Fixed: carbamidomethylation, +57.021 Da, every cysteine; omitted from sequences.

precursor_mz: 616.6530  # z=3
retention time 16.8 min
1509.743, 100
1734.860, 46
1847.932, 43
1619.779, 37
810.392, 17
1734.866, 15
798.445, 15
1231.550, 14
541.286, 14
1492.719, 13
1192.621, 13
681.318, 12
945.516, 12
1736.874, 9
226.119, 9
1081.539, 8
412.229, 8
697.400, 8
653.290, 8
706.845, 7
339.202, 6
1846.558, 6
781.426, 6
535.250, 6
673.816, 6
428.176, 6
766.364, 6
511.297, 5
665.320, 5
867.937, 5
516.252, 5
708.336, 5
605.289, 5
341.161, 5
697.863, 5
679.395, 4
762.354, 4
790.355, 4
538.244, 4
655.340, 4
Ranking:
1. LPQPSDQHFTSVVHQK [0.99]
Molecular formula: C82H126N24O25 | Calculated monoisotopic mass: 1846.9326 Da | Error: +2.5 ppm | Backbone bonds with an ion: 9 of 15 | Stretches of unproven order: P2-Q3, S5-Q7, S11-V12, H14-K16
Matched peaks: int. PQ at 226.119, b3 at 339.202, y3 at 412.229, int. QPSD at 428.176, y4 at 511.297, int. PQPSDQ at 653.290, y6-H2O at 679.395, y6 at 697.400, y12 2+ at 706.845, b7 at 766.364, y7-NH3 at 781.426, y7 at 798.445, y14-H2O 2+ at 810.392, y15 2+ at 867.937, y8 at 945.516, y10-H2O at 1192.621, y13-NH3 at 1492.719, y13 at 1509.743, y14-H2O at 1619.779, y15 at 1734.860, precursor at 1847.932

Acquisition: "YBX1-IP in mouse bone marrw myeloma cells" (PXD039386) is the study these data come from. Organism(s): Mus musculus. Conditions of this sample: material: bone marrow myeloma cells; treatment: immunoprecipitation with anti-YBX1 antibody; extract: YBX1 immunoprecipitate, in-gel trypsin digest. The proteins had been digested by trypsin. MS/MS on Q Exactive HF, fragmentation by CID.